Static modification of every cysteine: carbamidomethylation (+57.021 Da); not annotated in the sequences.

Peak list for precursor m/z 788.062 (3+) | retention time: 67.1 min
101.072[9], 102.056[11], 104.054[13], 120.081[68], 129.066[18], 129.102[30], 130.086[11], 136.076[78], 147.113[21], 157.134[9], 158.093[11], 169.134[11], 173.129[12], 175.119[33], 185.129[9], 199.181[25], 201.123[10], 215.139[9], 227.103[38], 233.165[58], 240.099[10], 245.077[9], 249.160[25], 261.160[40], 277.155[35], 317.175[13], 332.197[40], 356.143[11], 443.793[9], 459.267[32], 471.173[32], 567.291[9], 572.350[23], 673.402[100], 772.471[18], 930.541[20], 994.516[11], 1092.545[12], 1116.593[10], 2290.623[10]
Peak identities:
673.402 y(6)
120.081 imm. F
233.165 a(2)
261.160 b(2)
332.197 b(3)
227.103 PE internal
175.119 y(1)
459.267 y(4)
471.173 PEED internal
572.350 y(5)
930.541 y(9)
129.066 AG internal
772.471 y(7)
104.054 imm. M
173.129 TV-CO internal
158.093 y(1)-NH3
356.143 PEE internal
102.056 imm. E
201.123 TV internal
1116.593 y(11)
101.072 AG-CO internal
215.139 TL internal
157.134 AL-CO internal
245.077 DE internal
185.129 AL internal
Possible identities:
1) IFALMDEAPEEDAGTVTLVNAR (confidence 90%)
Chemical formula: C102H164N26O36S
Calculated monoisotopic mass: 2361.1522 Da
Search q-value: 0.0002
Protein match: ABC transporter ATP-binding protein (HMPREF9195_01091, A0AA87TF26)
Protein positions: 342-363
Neutral mass: 2361.164 Da
Residues whose order the peaks leave open: I1-F2, L4-E11, D12-A13, G14-T15, V19-A21

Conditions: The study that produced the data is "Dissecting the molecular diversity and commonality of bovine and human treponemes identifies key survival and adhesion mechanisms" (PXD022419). The digestion used trypsin. Recorded on Q Exactive.